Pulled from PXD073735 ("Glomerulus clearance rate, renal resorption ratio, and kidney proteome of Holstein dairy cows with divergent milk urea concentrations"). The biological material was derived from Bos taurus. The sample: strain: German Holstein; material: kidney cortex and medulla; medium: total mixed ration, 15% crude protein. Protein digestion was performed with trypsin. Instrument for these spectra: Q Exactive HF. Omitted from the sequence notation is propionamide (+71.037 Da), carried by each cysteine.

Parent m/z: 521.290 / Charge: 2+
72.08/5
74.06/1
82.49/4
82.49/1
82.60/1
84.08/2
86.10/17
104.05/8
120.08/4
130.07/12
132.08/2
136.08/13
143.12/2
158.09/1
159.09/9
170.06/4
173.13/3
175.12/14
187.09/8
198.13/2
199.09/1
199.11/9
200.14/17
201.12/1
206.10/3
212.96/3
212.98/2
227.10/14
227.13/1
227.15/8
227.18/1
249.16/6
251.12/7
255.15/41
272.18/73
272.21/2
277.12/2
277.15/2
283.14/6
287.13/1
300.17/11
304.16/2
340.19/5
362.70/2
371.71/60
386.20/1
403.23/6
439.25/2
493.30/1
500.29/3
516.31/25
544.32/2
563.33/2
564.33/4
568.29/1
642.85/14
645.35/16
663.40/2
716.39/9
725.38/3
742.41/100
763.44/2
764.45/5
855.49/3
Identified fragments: 175.12 y1 +R | 304.16 y2 +E | 403.23 y3 +V | 516.31 y4 +L | 645.35 y5 +E | 742.41 y6 +P | 371.71 y6 2+ | 855.49 y7 +L | 300.17 b2 +WL | 158.09 y1-NH3 | 287.13 y2-NH3 | 386.20 y3-NH3 | 725.38 y6-NH3 | 362.70 y6-H2O 2+ | 272.18 a2 | 199.11 internal PE-CO | 227.10 internal PE | 340.19 internal LPE | 439.25 internal PELV | 568.29 internal PELVE | 72.08 imm V | 86.10 imm L/I | 159.09 imm W
ID: WLPELVER
Match probability: 0.99
Mods: none
Monoisotopic mass: 1040.5655 Da
Cleavages seen: 7 of 7
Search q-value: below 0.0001
Protein match: Methylmalonate-semialdehyde/malonate-semialdehyde dehydrogenase [acylating], mitochondrial (ALDH6A1, Q07536)
Species: Bos taurus
Order not shown by the fragments: none